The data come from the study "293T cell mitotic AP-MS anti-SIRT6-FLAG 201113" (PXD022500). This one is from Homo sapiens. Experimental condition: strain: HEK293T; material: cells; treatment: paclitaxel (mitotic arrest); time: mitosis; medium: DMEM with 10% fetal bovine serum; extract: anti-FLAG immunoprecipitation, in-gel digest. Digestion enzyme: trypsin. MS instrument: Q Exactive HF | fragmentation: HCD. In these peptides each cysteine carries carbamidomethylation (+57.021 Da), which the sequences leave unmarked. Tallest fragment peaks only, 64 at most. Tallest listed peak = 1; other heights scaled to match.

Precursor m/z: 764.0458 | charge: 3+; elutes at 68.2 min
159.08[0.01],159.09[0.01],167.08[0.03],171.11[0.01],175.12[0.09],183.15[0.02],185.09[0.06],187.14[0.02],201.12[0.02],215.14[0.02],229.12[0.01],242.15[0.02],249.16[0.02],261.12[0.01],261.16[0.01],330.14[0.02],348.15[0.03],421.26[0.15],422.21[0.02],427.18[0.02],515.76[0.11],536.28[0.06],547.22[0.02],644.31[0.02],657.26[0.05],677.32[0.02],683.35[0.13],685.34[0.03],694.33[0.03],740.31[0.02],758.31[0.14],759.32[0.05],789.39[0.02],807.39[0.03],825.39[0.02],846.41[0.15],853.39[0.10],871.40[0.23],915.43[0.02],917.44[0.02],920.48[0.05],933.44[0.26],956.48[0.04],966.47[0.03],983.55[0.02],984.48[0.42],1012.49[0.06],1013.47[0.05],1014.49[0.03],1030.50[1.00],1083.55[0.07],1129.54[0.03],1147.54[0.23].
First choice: DAVM(ox)SHTLIYIPSYFDFVR, probability 0.99
Modifications: oxidation on M4
Calculated monoisotopic mass: 2289.1140 Da
Bond coverage: 12 of 18
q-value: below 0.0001
Protein: U3 small nucleolar RNA-associated protein 25 homolog (UTP25, Q68CQ4)
Precursor neutral mass: 2289.116 Da
Residues the ladder does not order: D1-H6, F17-V18
Peak annotations:
159.08 a2
167.08 int(PS-H2O)
171.11 int(AV)
175.12 y1
185.09 int(PS)
187.14 int(TL-CO)
215.14 int(TL)
330.14 int(PSY-H2O)
348.15 int(PSY)
421.26 y3
515.76 y8 2+
536.28 y4
657.26 b6
683.35 y5
740.31 b7-H2O
758.31 b7
846.41 y6
853.39 b8-H2O
871.40 b8
915.43 y7-H2O
920.48 y15-H2O 2+
933.44 y7
956.48 a9
966.47 b9-H2O
984.48 b9
1012.49 y8-H2O
1013.47 y8-NH3
1030.50 y8
1083.55 b10-CH4SO
1129.54 b10-H2O
1147.54 b10